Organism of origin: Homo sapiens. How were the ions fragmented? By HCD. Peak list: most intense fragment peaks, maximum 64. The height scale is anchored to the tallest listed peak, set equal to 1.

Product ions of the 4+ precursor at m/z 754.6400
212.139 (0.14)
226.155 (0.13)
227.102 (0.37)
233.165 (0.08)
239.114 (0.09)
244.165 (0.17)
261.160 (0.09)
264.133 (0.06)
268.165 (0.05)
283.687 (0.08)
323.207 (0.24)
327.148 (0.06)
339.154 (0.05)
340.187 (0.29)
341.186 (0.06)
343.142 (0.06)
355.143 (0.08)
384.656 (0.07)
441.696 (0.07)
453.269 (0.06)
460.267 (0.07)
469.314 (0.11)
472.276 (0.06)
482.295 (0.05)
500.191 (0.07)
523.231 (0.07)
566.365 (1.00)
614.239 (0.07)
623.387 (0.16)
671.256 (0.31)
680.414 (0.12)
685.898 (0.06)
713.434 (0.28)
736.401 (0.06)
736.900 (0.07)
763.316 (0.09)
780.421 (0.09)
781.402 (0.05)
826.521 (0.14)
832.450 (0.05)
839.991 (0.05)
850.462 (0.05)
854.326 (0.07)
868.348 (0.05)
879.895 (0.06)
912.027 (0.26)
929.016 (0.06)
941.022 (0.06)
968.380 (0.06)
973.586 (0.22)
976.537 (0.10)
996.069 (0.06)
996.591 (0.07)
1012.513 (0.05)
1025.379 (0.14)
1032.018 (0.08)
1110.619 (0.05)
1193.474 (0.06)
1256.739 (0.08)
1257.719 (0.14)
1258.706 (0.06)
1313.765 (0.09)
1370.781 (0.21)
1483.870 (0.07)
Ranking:
1. [Carbamyl]-KTHTC[Carbamidomethyl]PPC[Carbamidomethyl]PAPELLGGPSVFLFPPKPK (confidence 90%)
Chemical formula: C139H215N35O36S2 | Mass error: -6.7 ppm | Share of listed intensity explained: 51% | Cleavages seen: 12 of 26
Explained peaks:
- 226.16: y2-H2O
- 244.17: y2
- 283.69: y5++
- 323.21: internal PPK
- 327.15: b5-H2O++
- 340.19: internal PEL
- 355.14: internal C[Carbamidomethyl]PP
- 453.27: internal PELL
- 469.31: y4
- 500.19: internal THTC[Carbamidomethyl]
- 523.23: internal PPC[Carbamidomethyl]PA
- 566.37: y5
- 685.90: y13++
- 713.43: y6
- 826.52: y7
- 912.03: y17++
- 973.59: y8
- 996.07: y19++
- 1256.74: y11
- 1313.77: y12
- 1370.78: y13
- 1483.87: y14